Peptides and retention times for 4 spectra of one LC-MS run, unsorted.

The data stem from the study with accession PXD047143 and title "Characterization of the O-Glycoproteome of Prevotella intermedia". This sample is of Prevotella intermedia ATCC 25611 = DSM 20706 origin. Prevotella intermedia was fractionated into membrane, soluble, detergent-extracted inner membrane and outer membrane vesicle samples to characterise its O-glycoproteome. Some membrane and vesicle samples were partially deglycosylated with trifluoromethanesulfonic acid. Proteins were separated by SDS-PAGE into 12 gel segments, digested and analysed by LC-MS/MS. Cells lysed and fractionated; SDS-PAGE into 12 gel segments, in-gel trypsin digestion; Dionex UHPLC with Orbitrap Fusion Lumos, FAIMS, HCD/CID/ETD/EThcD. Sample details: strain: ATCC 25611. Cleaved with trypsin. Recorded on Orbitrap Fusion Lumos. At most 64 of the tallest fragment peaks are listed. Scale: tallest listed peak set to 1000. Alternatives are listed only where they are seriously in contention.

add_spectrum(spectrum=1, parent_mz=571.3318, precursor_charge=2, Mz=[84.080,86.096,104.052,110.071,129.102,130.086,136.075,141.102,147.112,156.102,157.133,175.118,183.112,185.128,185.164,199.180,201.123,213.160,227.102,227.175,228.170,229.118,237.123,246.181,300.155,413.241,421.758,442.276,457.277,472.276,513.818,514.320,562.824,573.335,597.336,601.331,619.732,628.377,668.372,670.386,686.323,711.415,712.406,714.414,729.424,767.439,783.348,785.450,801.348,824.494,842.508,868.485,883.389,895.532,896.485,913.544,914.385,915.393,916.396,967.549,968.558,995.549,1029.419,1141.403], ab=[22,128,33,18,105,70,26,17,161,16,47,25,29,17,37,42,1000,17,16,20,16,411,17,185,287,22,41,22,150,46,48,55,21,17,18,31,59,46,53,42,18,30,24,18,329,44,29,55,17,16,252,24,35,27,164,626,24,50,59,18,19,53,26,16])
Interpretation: DIAITRPEVK - 99%
Annotated peaks: 84.080 -> imm(K-NH3), 86.096 -> imm(L/I), 129.102 -> y1-H2O, 130.086 -> y1-NH3, 147.112 -> y1, 157.133 -> internal IA-CO, 185.128 -> internal IA, 201.123 -> a2, 227.102 -> internal PE, 228.170 -> y2-H2O, 229.118 -> b2, 246.181 -> y2, 300.155 -> b3, 413.241 -> b4, 421.758 -> y7++, 442.276 -> internal AITR, 457.277 -> y8++, 472.276 -> y4, 513.818 -> y9++, 514.320 -> y9++ isotope, 562.824 -> precursor-NH3++, 628.377 -> y5, 670.386 -> b6, 711.415 -> y6-H2O, 729.424 -> y6, 767.439 -> b7, 824.494 -> y7-H2O, 842.508 -> y7, 868.485 -> a8, 895.532 -> y8-H2O, 896.485 -> b8, 913.544 -> y8, 967.549 -> a9, 968.558 -> a9 isotope, 995.549 -> b9
Retention time: 28.9 min

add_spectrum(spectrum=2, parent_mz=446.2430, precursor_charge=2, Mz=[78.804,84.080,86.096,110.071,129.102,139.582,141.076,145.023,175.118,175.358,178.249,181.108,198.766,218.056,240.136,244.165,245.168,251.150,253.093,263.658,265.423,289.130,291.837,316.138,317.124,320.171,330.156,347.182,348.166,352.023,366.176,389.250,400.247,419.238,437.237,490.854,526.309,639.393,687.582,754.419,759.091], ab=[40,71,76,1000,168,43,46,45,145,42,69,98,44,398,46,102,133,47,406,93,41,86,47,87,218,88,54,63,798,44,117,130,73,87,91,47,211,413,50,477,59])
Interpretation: HDLHLTR - 98%
Annotated peaks: 86.096 -> imm(L/I), 110.071 -> imm(H), 175.118 -> y1, 251.150 -> internal LH, 253.093 -> b2, 263.658 -> y4++, 348.166 -> b3-H2O, 366.176 -> b3, 389.250 -> y3, 437.237 -> precursor-H2O++, 526.309 -> y4, 639.393 -> y5, 754.419 -> y6
Retention time: 20.4 min

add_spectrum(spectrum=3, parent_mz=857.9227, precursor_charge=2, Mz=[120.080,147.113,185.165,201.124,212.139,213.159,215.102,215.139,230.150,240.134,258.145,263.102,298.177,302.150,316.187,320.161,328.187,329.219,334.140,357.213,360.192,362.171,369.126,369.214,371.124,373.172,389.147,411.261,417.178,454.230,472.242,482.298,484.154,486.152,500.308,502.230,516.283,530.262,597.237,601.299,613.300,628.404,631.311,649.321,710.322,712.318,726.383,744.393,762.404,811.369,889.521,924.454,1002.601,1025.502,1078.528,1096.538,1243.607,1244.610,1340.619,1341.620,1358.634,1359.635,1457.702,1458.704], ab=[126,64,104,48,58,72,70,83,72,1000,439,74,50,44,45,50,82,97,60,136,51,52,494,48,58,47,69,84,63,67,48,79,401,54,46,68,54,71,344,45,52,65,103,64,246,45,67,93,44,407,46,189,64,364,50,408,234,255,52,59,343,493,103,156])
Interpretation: GSIVDFATLTLIDC(cys)K - 90%
Annotated peaks: 120.080 -> imm(F), 147.113 -> y1, 185.165 -> internal IV-CO, 201.124 -> internal SI, 213.159 -> internal IV, 215.102 -> internal VD, 215.139 -> internal TL, 230.150 -> a3, 240.134 -> b3-H2O, 258.145 -> b3, 263.102 -> internal DF, 298.177 -> internal TLT-H2O, 302.150 -> internal FAT-H2O, 316.187 -> internal TLT, 320.161 -> internal FAT, 328.187 -> internal IVD, 329.219 -> a4, 334.140 -> internal DFA, 357.213 -> b4, 362.171 -> internal VDF, 369.126 -> y2, 454.230 -> b5-H2O, 472.242 -> b5, 484.154 -> y3, 597.237 -> y4, 601.299 -> b6-H2O, 613.300 -> y10-H2O++, 710.322 -> y5, 811.369 -> y6, 924.454 -> y7, 1025.502 -> y8, 1078.528 -> y9-H2O, 1096.538 -> y9, 1243.607 -> y10, 1244.610 -> y10 isotope, 1340.619 -> y11-H2O, 1341.620 -> y11-NH3, 1358.634 -> y11, 1359.635 -> y11 isotope, 1457.702 -> y12, 1458.704 -> y12 isotope
Retention time: 54.3 min

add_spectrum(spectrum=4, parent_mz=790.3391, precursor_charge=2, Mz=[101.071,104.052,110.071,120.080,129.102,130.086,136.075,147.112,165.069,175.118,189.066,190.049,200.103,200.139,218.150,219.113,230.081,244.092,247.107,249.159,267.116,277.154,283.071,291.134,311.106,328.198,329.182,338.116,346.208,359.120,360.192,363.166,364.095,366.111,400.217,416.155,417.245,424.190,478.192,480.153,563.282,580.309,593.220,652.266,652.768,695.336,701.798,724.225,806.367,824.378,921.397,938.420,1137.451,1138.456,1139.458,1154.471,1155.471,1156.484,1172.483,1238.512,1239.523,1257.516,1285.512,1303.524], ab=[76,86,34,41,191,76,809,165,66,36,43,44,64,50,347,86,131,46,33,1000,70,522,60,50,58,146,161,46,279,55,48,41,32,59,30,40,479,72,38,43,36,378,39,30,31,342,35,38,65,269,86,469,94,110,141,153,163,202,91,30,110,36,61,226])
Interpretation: LYM(ox)W(diox)NEDYAQAK - 90%
Annotated peaks: 101.071 -> imm(Q), 104.052 -> imm(M), 129.102 -> y1-H2O, 130.086 -> y1-NH3, 136.075 -> imm(Y), 147.112 -> y1, 200.103 -> internal AQ, 200.139 -> y2-H2O, 218.150 -> y2, 244.092 -> internal NE, 249.159 -> a2, 277.154 -> b2, 311.106 -> internal YM(ox), 328.198 -> y3-H2O, 329.182 -> y3-NH3, 338.116 -> internal M(ox)W(diox)-CO, 346.208 -> y3, 359.120 -> internal NED, 360.192 -> b3-CH4SO, 363.166 -> internal YAQ, 366.111 -> internal M(ox)W(diox), 400.217 -> y4-NH3, 417.245 -> y4, 424.190 -> b3, 478.192 -> internal DYAQ, 480.153 -> internal M(ox)W(diox)N, 563.282 -> y5-NH3, 580.309 -> y5, 652.266 -> y10++, 652.768 -> y10++ isotope, 695.336 -> y6, 806.367 -> y7-H2O, 824.378 -> y7, 921.397 -> y8-NH3, 938.420 -> y8, 1139.458 -> y9-NH3, 1156.484 -> y9, 1239.523 -> y10-CH4SO, 1285.512 -> y10-H2O, 1303.524 -> y10
Retention time: 39.9 min